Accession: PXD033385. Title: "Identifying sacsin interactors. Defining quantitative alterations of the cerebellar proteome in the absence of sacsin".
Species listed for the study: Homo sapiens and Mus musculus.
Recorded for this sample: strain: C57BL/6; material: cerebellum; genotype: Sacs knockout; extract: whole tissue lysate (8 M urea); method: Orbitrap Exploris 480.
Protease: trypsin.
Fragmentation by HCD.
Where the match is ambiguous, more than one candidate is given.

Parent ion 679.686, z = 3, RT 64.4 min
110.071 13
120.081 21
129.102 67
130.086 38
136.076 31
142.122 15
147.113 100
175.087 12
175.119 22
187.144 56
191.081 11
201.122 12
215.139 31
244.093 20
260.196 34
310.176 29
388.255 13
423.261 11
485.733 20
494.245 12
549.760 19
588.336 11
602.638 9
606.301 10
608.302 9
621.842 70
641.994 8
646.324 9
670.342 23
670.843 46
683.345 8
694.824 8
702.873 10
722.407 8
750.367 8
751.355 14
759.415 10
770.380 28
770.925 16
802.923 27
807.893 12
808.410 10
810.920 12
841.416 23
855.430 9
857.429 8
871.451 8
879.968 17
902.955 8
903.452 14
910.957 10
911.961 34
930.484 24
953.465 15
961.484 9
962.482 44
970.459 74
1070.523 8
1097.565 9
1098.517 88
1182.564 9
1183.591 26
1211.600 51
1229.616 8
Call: ITW(diox)SIIREHM(ox)GEILYK
Certainty: leaning, 80%
Other possibilities: ITW(diox)SIIREH(ox)MGEILYK - doubtful, 10%
The doubt is over which residue is modified.
Fragment assignments (best match): 147.113 = y1 | 310.176 = y2 | 423.261 = y3 | 722.407 = y6 | 646.324 = y10++ | 702.873 = y11++ | 759.415 = y12++ | 802.923 = y13++ | 911.961 = y14++ | 962.482 = y15++ | 641.994 = y15+++ | 215.139 = b2 | 751.355 = b12++ | 807.893 = b13++ | 129.102 = y1-H2O | 130.086 = y1-NH3 | 770.925 = y13-CH4SO++ | 902.955 = y14-H2O++ | 903.452 = y14-NH3++ | 930.484 = y15-CH4SO++ | 953.465 = y15-H2O++ | 855.430 = b14-H2O++ | 187.144 = a2 | 110.071 = Imm-H | 136.076 = Imm-Y